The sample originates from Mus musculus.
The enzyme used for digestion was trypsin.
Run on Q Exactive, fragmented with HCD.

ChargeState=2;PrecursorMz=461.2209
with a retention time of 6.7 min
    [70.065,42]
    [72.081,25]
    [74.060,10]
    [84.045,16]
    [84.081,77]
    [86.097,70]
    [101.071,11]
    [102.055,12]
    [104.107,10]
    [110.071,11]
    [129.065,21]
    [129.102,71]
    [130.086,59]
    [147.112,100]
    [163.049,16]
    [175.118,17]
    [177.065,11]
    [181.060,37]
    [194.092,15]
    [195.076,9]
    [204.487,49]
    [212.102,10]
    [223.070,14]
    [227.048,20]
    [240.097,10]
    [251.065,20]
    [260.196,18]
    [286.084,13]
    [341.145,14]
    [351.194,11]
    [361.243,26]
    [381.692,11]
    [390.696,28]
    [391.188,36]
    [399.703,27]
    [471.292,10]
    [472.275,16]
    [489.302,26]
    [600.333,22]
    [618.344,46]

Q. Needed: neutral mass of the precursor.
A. 920.427 Da; that is (m/z − 1.00728) times 2.

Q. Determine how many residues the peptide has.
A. 7 residues long.

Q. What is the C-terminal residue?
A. Lysine (K)

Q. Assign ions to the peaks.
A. y1 +K (147.112), y2 +I (260.196), y3 +T (361.243), y4 +Q (489.302), y5 +E (618.344), y1-H2O (129.102), y1-NH3 (130.086), y4-H2O (471.292), y4-NH3 (472.275), y5-H2O (600.333), b2-CH4SO (240.097), b2-H2O (286.084), a1 (129.065), T immonium (74.060), E-H2O immonium (84.045), K-NH3 immonium (84.081), L/I immonium (86.097), Q immonium (101.071), E immonium (102.055)

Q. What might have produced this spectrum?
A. (ac)-NM(ox)EQTIK
P(correct): 0.90

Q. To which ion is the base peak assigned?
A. m/z 147.112, ion y1, the last residue (K), charge 1+.